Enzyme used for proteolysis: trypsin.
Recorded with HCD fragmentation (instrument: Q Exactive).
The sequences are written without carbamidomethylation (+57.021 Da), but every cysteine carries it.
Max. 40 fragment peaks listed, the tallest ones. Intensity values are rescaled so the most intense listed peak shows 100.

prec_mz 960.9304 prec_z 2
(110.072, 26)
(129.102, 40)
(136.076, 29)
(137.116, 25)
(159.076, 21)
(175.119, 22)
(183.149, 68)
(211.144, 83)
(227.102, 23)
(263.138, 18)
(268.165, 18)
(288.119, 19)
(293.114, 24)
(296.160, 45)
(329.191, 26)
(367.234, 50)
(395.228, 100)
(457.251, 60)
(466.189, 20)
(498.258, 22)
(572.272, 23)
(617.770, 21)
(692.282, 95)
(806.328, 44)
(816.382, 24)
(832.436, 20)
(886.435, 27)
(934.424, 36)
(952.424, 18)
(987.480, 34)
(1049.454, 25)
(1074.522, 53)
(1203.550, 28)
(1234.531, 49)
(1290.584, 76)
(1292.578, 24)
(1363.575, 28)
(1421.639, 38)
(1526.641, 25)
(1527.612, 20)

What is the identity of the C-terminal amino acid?
Residue: arginine (R).

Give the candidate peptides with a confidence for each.
[Gln->pyro-Glu]-QAIVYEGQDKNPEMCR (prob. 99%)

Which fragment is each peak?
175.119,y1
466.189,y3
692.282,y5
806.328,y6
934.424,y7
1049.454,y8
1234.531,y10
617.770,y10^2
1363.575,y11
1526.641,y12
296.160,b3
395.228,b4
268.165,a3
367.234,a4
952.424,p-NH3^2
136.076,immonium Y